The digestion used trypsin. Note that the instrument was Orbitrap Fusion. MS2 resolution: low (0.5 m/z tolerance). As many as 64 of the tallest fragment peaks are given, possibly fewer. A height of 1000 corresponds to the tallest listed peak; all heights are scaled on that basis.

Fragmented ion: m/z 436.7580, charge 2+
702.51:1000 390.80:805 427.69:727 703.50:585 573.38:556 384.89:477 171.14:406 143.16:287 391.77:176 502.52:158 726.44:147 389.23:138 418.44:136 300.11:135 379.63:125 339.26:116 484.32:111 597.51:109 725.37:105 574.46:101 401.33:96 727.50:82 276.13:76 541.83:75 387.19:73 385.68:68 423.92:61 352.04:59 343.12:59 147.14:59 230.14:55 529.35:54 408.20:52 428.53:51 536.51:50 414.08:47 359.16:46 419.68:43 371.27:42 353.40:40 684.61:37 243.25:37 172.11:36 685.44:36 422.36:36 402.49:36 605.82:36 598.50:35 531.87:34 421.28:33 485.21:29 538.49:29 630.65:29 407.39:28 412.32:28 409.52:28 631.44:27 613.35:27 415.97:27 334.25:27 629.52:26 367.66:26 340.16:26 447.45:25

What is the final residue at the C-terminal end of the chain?
K, lysine.

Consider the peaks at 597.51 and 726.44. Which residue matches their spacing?
The difference is 128.93, which corresponds to glutamate (E), residue mass 129.04.

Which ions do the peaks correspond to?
[(147.14, "y1"), (276.13, "y2"), (389.23, "y3"), (502.52, "y4"), (573.38, "y5"), (702.51, "y6"), (171.14, "b2"), (300.11, "b3"), (484.32, "b5"), (597.51, "b6"), (726.44, "b7"), (143.16, "a2"), (427.69, "parent-H2O++"), (485.21, "b5 isotope"), (574.46, "y5 isotope"), (598.50, "b6 isotope"), (703.50, "y6 isotope"), (727.50, "b7 isotope")]

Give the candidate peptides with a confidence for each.
GLEAILEK [99%]

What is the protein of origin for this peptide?
Protein-export membrane protein SecG (secG, A0A0U3FEV5), residues 49 to 56.

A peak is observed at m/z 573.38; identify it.
The signal at m/z 573.38 corresponds to y5, namely the last 5 residues (AILEK), charge 1+.

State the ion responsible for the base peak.
The peak at m/z 702.51 is assigned to y6, which represents the last 6 residues (EAILEK), charge 1+.

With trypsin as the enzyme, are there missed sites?
Count: 0.